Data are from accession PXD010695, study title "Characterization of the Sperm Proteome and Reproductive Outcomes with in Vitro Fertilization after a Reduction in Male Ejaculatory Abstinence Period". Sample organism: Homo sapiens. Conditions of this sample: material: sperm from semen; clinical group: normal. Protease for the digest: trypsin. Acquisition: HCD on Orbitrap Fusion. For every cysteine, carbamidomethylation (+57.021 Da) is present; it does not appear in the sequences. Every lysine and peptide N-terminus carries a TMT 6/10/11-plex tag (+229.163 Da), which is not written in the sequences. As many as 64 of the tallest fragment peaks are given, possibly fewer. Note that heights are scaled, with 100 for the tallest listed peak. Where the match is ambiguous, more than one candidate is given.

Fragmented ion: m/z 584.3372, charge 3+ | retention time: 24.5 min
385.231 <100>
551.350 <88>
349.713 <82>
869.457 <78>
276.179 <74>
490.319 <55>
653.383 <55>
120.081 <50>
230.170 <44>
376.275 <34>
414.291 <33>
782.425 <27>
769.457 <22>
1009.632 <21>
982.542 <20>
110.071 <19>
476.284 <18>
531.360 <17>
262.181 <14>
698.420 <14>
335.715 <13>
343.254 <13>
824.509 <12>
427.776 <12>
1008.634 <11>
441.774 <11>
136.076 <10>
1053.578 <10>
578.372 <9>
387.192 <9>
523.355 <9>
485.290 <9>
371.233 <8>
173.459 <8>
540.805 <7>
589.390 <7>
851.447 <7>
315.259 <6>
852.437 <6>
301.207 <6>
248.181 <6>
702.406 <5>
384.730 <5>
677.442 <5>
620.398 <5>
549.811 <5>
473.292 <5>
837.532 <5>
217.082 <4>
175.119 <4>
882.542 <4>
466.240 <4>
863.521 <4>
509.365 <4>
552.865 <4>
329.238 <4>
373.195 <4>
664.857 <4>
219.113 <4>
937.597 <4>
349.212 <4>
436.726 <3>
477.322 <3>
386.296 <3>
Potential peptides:
* ALHFAISEYNK (firm, 99%)
Calculated monoisotopic mass: 1749.9820 Da
Explained intensity: 79%
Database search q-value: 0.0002
Labelled peaks: 110.071 = Imm-H; 120.081 = Imm-F; 136.076 = Imm-Y; 217.082 = SE internal; 219.113 = FA internal; 230.170 = intact tag; 276.179 = b3++; 301.207 = b1; 349.713 = b4++; 376.275 = y1; 385.231 = b5++; 386.296 = a2; 414.291 = b2; 441.774 = b6++; 473.292 = y2-NH3; 476.284 = b7-H2O++; 485.290 = b7++; 490.319 = y2; 523.355 = a3; 540.805 = b8-H2O++; 549.811 = b8++; 551.350 = b3; 653.383 = y3; 698.420 = b4; 769.457 = b5; 782.425 = y4; 851.447 = y5-H2O; 852.437 = y5-NH3; 869.457 = y5; 882.542 = b6; 982.542 = y6; 1053.578 = y7